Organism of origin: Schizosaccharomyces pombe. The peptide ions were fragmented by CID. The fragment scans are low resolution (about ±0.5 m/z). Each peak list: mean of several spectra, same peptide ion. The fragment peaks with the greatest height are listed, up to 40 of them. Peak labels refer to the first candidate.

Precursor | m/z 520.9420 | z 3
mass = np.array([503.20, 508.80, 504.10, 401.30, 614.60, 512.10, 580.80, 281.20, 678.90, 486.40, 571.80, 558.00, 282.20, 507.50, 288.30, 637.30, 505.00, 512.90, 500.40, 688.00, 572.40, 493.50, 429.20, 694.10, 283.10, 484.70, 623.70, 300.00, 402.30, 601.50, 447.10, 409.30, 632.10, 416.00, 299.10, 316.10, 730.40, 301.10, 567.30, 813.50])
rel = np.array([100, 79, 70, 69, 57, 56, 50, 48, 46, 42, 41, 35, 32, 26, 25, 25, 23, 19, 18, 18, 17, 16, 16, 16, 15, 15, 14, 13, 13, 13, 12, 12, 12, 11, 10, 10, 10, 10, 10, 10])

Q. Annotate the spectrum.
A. y2 (288.30), y3 (401.30), y4 (500.40), y5 (601.50), y6 (730.40), y10^2 (567.30), y11^2 (623.70), y12^2 (688.00), b3 (316.10), b4 (429.20), b11^2 (580.80), b12^2 (637.30), b13^2 (694.10), b11-18^2 (571.80), y3 isotope (402.30)

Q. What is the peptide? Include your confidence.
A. DAELDSSLETVLIR (0.99)

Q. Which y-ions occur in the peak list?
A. y2, y3, y4, y5, y6, y10, y11 and y12.

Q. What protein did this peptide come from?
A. Uncharacterized protein PB2B4.07 (SPAPB2B4.07, Q9HDW4), residues 163 to 176.

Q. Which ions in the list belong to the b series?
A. b3, b4, b11, b12 and b13.

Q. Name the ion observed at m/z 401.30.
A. The peak at m/z 401.30 belongs to y3, i.e. the last 3 residues (LIR), charge 1+.